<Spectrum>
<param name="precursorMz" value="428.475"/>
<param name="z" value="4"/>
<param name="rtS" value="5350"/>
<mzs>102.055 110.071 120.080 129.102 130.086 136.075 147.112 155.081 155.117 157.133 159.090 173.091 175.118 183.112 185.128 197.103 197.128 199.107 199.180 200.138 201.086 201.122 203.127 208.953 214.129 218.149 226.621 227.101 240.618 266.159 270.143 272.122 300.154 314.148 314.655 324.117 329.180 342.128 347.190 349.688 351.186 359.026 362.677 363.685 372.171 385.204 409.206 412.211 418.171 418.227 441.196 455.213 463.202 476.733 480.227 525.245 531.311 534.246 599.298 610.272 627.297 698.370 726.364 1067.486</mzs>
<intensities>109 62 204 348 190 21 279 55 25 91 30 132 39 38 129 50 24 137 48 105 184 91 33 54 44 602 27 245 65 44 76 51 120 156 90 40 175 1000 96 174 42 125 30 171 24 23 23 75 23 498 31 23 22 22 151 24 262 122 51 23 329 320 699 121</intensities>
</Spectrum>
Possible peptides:
1. GRHEFVPEDLLAEAK (prob. 0.99)
Molecular formula: C76H119N21O24; Calculated mass: 1709.8737 Da; Cleavage: one end was not made by the enzyme; Residues whose order the peaks leave open: G1-R2
Fragment ions:
* 147.112 = y1
* 218.149 = y2
* 347.190 = y3
* 418.227 = y4
* 531.311 = y5
* 266.159 = y5(2+)
* 214.129 = b2
* 351.186 = b3
* 480.227 = b4
* 240.618 = b4(2+)
* 627.297 = b5
* 314.148 = b5(2+)
* 726.364 = b6
* 363.685 = b6(2+)
* 412.211 = b7(2+)
* 476.733 = b8(2+)
* 1067.486 = b9
* 534.246 = b9(2+)
* 129.102 = y1-H2O
* 130.086 = y1-NH3
* 200.138 = y2-H2O
* 201.122 = y2-NH3
* 329.180 = y3-H2O
* 197.103 = b2-NH3
* 463.202 = b4-NH3
* 610.272 = b5-NH3
* 525.245 = b9-H2O(2+)
* 599.298 = a5
* 698.370 = a6
* 157.133 = int(LA-CO)
* 173.091 = int(AE-CO)
* 185.128 = int(LA)
* 197.128 = int(VP)
* 199.107 = int(PE-CO)
* 201.086 = int(AE)
* 227.101 = int(PE)
* 272.122 = int(AEA)
* 324.117 = int(PED-H2O)
* 342.128 = int(PED)
* 385.204 = int(LAEA)
* 441.196 = int(VPED)
* 455.213 = int(PEDL)
* 102.055 = Imm-E
* 110.071 = Imm-H
* 120.080 = Imm-F

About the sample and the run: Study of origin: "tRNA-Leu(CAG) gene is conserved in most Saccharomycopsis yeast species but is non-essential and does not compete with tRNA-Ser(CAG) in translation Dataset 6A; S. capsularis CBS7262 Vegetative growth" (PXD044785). Sample origin: Saccharomycopsis capsularis. Conditions of this sample: strain: CBS7262; material: cells; time: vegetative growth, 3 days; medium: YPD agar. Enzyme: trypsin. Spectra were recorded on Q Exactive using HCD fragmentation.